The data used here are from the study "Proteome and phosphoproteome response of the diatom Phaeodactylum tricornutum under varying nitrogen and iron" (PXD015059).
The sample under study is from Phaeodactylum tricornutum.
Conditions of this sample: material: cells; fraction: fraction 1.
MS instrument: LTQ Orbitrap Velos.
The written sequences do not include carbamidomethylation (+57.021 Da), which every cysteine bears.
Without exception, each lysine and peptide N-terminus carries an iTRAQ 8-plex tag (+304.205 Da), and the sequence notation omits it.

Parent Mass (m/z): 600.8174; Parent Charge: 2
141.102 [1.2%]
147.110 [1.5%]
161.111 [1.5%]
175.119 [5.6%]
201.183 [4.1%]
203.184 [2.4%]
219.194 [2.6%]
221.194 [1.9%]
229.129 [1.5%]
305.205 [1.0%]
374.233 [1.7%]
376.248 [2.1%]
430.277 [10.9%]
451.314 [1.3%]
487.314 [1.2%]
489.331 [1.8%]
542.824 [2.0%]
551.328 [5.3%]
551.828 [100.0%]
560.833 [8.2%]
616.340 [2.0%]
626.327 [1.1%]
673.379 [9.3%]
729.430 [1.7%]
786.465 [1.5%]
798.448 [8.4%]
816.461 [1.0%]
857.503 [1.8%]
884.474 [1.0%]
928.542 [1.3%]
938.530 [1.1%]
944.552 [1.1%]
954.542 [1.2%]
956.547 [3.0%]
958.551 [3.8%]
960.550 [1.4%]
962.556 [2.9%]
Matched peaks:
| m/z | ion |
|---|---|
| 175.119 | y1 |
| 430.277 | y4 |
| 616.340 | y6 |
| 729.430 | y7 |
| 229.129 | y2-17 |
| 487.314 | b2-98 |
| 673.379 | b4-98 |
| 786.465 | b5-98 |
| 857.503 | b6-98 |
| 928.542 | b7-98 |
| 551.828 | precursor-98^2 |
Match: S(+79.97)LADLAAR
Match confidence: secure, 99%
Formula: C41[13C]7H86N14[15N]O18P | Calculated mass: 1199.6218 Da | Mass error: -1.3 ppm | Bond coverage: 4 of 7 | Neutral mass: 1199.620 Da | Residues the ladder does not order: A3-D4, L5-A7